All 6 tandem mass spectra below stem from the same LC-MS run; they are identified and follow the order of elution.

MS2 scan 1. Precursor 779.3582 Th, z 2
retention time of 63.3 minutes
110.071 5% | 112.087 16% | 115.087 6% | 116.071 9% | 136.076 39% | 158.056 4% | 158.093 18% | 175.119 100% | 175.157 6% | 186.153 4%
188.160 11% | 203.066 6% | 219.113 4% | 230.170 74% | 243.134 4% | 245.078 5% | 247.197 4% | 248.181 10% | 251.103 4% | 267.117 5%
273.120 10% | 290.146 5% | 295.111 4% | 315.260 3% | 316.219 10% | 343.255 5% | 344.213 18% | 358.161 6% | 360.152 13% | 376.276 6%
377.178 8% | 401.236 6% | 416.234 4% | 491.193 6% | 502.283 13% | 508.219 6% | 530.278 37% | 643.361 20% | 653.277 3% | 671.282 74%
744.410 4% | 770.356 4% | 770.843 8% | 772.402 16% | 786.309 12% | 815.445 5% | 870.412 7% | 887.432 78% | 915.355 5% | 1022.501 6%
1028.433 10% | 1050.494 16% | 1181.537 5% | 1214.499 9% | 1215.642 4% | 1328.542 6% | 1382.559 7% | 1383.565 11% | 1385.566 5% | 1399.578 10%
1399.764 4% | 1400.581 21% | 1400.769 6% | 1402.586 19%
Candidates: {"(+229.16)-NGELEDYMSDR": "99%"}
Modified residues: a TMT 6/10/11-plex tag on the N-terminus
Molecular formula: C61[13C]4H101N16[15N]O25S
Protein's organism: Homo sapiens
Residues whose order the peaks leave open: none
Ions assigned: 175.119 is y1 | 290.146 is y2 | 377.178 is y3 | 508.219 is y4 | 671.282 is y5 | 786.309 is y6 | 915.355 is y7 | 1028.433 is y8 | 1214.499 is y10 | 344.213 is b1 | 401.236 is b2 | 530.278 is b3 | 643.361 is b4 | 772.402 is b5 | 887.432 is b6 | 1050.494 is b7 | 1181.537 is b8 | 158.093 is y1-NH3 | 273.120 is y2-NH3 | 360.152 is y3-NH3 | 491.193 is y4-NH3 | 653.277 is y5-H2O | 870.412 is b6-NH3 | 316.219 is a1 | 502.283 is a3 | 744.410 is a5 | 1022.501 is a7 | 770.356 is precursor-H2O²⁺ | 770.843 is precursor-NH3²⁺ | 203.066 is internal SD | 243.134 is internal EL | 245.078 is internal ED | 267.117 is internal YM-CO | 295.111 is internal YM | 358.161 is internal LED | 112.087 is immonium R-NH3 | 136.076 is immonium Y | 230.170 is whole tag

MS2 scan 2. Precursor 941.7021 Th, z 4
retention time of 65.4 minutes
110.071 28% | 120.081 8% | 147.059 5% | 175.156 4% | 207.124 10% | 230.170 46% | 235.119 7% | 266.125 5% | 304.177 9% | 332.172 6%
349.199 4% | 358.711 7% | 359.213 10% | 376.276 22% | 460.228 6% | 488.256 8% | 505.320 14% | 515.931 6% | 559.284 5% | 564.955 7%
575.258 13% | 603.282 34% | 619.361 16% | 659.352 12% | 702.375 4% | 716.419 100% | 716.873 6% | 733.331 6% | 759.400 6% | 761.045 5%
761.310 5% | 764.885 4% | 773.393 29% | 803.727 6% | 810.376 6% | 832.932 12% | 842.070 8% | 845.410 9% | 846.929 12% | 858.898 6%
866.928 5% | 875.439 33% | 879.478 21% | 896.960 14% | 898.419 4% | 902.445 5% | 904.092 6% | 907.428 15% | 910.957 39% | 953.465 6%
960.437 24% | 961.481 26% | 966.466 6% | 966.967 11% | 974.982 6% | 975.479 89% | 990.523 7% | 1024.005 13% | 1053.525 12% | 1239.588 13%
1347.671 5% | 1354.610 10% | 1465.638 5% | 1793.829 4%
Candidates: {"[+229.1629]-EEDLEDK[+229.1629]NNFGAEPPHQN[+0.9840]GEC[+71.0371]YPNEK[+229.1629] as its M+1 isotope": "90%"}
Protein's organism: Homo sapiens
Ions assigned: 376.276 is y1 | 505.320 is y2 | 619.361 is y3 | 716.419 is y4 | 358.711 is y4²⁺ | 879.478 is y5 | 1053.525 is y6 | 1239.588 is y8 | 1354.610 is y9 | 810.376 is y11²⁺ | 858.898 is y12²⁺ | 907.428 is y13²⁺ | 359.213 is b1 | 488.256 is b2 | 603.282 is b3 | 845.410 is b5 | 960.437 is b6 | 659.352 is b7²⁺ | 773.393 is b9²⁺ | 846.929 is b10²⁺ | 875.439 is b11²⁺ | 910.957 is b12²⁺ | 975.479 is b13²⁺ | 1024.005 is b14²⁺ | 761.045 is b16³⁺ | 803.727 is b17³⁺ | 842.070 is b18³⁺ | 904.092 is b20³⁺ | 1465.638 is y10-NH3 | 733.331 is y10-NH3²⁺ | 898.419 is y13-H2O²⁺ | 764.885 is b9-NH3²⁺ | 866.928 is b11-NH3²⁺ | 902.445 is b12-NH3²⁺ | 966.466 is b13-H2O²⁺ | 966.967 is b13-NH3²⁺ | 207.124 is internal PH-CO | 235.119 is internal PH | 266.125 is internal HQ | 332.172 is internal PPH | 460.228 is internal PPHQ | 575.258 is internal PPHQN[+0.9840] | 110.071 is immonium H | 120.081 is immonium F | 230.170 is whole tag

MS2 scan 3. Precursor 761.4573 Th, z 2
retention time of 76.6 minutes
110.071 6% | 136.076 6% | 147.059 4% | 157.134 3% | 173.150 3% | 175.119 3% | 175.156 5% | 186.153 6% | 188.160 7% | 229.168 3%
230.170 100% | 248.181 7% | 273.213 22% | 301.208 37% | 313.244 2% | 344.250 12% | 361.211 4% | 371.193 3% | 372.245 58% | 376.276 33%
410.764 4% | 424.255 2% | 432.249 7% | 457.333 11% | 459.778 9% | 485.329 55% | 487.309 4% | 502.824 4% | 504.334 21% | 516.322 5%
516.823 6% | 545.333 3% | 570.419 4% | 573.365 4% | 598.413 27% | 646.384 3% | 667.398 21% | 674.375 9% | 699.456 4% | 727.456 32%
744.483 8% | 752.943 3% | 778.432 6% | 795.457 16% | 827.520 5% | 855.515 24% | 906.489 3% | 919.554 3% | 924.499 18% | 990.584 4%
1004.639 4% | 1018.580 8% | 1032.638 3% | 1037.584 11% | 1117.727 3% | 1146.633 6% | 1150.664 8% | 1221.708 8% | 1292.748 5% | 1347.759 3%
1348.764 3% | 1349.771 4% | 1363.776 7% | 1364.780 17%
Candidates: {"(+229.16)-AALLEQYQK(+229.16)": "99%"}
Modified residues: a TMT 6/10/11-plex tag on the N-terminus and a TMT 6/10/11-plex tag on K9
Molecular formula: C64[13C]8H118N14[15N]2O19
Protein's organism: Homo sapiens
Residues whose order the peaks leave open: none
Ions assigned: 376.276 is y1 | 504.334 is y2 | 667.398 is y3 | 795.457 is y4 | 924.499 is y5 | 1037.584 is y6 | 1150.664 is y7 | 1221.708 is y8 | 301.208 is b1 | 372.245 is b2 | 485.329 is b3 | 598.413 is b4 | 727.456 is b5 | 855.515 is b6 | 1018.580 is b7 | 1146.633 is b8 | 487.309 is y2-NH3 | 778.432 is y4-NH3 | 906.489 is y5-H2O | 273.213 is a1 | 344.250 is a2 | 457.333 is a3 | 570.419 is a4 | 699.456 is a5 | 827.520 is a6 | 990.584 is a7 | 752.943 is precursor-NH3²⁺ | 371.193 is internal LEQ | 136.076 is immonium Y | 230.170 is whole tag

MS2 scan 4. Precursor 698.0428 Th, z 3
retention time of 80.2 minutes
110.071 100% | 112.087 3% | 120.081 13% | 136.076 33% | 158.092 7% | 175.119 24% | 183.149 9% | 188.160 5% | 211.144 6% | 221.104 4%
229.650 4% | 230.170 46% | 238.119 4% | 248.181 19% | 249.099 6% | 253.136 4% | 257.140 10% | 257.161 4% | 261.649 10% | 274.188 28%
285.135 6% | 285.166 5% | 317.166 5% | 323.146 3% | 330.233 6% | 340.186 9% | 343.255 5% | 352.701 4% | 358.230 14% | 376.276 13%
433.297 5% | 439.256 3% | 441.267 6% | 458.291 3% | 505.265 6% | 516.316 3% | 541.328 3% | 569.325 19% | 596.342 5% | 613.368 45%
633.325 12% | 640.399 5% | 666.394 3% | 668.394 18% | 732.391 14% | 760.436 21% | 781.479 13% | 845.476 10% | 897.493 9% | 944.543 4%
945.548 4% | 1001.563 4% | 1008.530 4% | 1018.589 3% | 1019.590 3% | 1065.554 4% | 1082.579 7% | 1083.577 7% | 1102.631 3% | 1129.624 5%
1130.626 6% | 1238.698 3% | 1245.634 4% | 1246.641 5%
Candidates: {"(+229.16)-QM(+15.99)QVLYGQHFPIEVR as its M+2 isotope": "99%"}
Modified residues: a TMT 6/10/11-plex tag on the N-terminus and oxidation on M2
Molecular formula: C92[13C]4H149N24[15N]O25S
Protein's organism: Homo sapiens
Residues whose order the peaks leave open: I12-E13
Ions assigned: 175.119 is y1 | 274.188 is y2 | 516.316 is y4 | 613.368 is y5 | 760.436 is y6 | 897.493 is y7 | 1082.579 is y9 | 1245.634 is y10 | 358.230 is b1 | 505.265 is b2 | 633.325 is b3 | 732.391 is b4 | 845.476 is b5 | 1065.554 is b7 | 158.092 is y1-NH3 | 257.161 is y2-NH3 | 596.342 is y5-NH3 | 441.267 is b2-CH4SO | 569.325 is b3-CH4SO | 668.394 is b4-CH4SO | 781.479 is b5-CH4SO | 944.543 is b6-CH4SO | 1001.563 is b7-CH4SO | 1129.624 is b8-CH4SO | 330.233 is a1 | 183.149 is internal PI-CO | 211.144 is internal PI | 257.140 is internal HF-CO | 285.135 is internal HF | 323.146 is internal GQH | 340.186 is internal PIE | 439.256 is internal PIEV | 110.071 is immonium H | 112.087 is immonium R-NH3 | 120.081 is immonium F | 136.076 is immonium Y | 230.170 is whole tag | 945.548 is b6-CH4SO 13C | 1083.577 is y9 13C | 1130.626 is b8-CH4SO 13C | 1246.641 is y10 13C

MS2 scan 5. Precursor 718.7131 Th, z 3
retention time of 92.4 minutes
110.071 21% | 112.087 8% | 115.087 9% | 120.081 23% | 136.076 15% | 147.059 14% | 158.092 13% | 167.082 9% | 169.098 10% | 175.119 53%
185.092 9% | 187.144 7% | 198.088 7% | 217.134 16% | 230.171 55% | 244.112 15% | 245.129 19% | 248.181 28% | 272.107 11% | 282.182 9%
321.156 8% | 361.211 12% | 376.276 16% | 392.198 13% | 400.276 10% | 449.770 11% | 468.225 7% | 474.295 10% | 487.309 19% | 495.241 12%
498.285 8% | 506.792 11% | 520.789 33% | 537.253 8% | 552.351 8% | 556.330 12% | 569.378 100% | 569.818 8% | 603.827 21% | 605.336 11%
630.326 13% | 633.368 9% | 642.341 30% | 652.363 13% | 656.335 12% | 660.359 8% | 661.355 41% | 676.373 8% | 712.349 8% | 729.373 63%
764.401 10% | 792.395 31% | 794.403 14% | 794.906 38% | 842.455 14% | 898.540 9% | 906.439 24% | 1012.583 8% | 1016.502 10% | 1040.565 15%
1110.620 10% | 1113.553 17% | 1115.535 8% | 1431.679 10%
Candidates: {"[+229.1629]-ERPGLGSNPC[+71.0371]IPFFYR as its M+1 isotope": "90%"}
Protein's organism: Homo sapiens
Ions assigned: 175.119 is y1 | 729.373 is y5 | 842.455 is y6 | 1016.502 is y7 | 1113.553 is y8 | 1040.565 is b8 | 520.789 is b8²⁺ | 656.335 is b10²⁺ | 158.092 is y1-NH3 | 321.156 is y2-NH3 | 468.225 is y3-NH3 | 712.349 is y5-NH3 | 498.285 is b2-NH3 | 652.363 is b4-NH3 | 392.198 is internal PFF | 112.087 is immonium R-NH3 | 120.081 is immonium F | 136.076 is immonium Y | 230.171 is whole tag

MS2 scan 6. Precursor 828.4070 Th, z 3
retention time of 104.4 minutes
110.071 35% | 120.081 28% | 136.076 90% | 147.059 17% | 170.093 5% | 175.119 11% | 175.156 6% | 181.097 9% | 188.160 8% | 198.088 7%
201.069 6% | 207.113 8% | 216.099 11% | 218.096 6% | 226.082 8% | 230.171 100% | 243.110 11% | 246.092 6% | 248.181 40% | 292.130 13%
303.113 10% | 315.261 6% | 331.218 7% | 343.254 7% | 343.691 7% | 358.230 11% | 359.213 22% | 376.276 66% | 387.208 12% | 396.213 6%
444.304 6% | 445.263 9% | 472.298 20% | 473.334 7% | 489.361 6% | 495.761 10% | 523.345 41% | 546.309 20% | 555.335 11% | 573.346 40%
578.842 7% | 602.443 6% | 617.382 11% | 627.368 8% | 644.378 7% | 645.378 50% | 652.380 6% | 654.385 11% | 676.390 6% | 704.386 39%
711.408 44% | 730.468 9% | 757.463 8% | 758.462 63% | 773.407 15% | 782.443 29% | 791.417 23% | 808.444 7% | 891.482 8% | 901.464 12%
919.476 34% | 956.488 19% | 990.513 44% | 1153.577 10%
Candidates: {"[+229.1629]-EITMSQAYQNMC[+71.0371]AGMFK[+229.1629] as its M+1 isotope": "90%"}
Protein's organism: Homo sapiens
Ions assigned: 376.276 is y1 | 523.345 is y2 | 654.385 is y3 | 711.408 is y4 | 782.443 is y5 | 956.488 is y6 | 359.213 is b1 | 472.298 is b2 | 573.346 is b3 | 704.386 is b4 | 791.417 is b5 | 919.476 is b6 | 990.513 is b7 | 1153.577 is b8 | 555.335 is b3-H2O | 773.407 is b5-H2O | 901.464 is b6-H2O | 331.218 is a1 | 444.304 is a2 | 676.390 is a4 | 891.482 is a6 | 198.088 is internal SQ-H2O | 216.099 is internal SQ | 218.096 is internal NM-CO | 243.110 is internal QN | 246.092 is internal NM | 292.130 is internal YQ | 303.113 is internal C[+71.0371]AG | 120.081 is immonium F | 136.076 is immonium Y | 230.171 is whole tag

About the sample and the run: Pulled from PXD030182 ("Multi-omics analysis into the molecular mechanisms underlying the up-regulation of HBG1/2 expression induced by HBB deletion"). The analysed material came from Homo sapiens. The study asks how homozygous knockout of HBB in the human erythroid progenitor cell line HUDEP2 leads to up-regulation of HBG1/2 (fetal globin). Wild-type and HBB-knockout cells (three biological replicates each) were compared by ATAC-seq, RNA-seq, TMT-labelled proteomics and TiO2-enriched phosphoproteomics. FASP trypsin digestion, 6-plex TMT labelling, HPLC peptide fractionation, TiO2 phosphopeptide enrichment; nano-LC (EASY-nLC 1000) C18 gradient with formic acid/acetonitrile, Orbitrap Exploris 480, DDA top-15 HCD. Sample details: strain: HUDEP2; material: cells; mixed conditions: wild type and HBB knockout. Digestion protease: trypsin. Fragment ions were generated by HCD.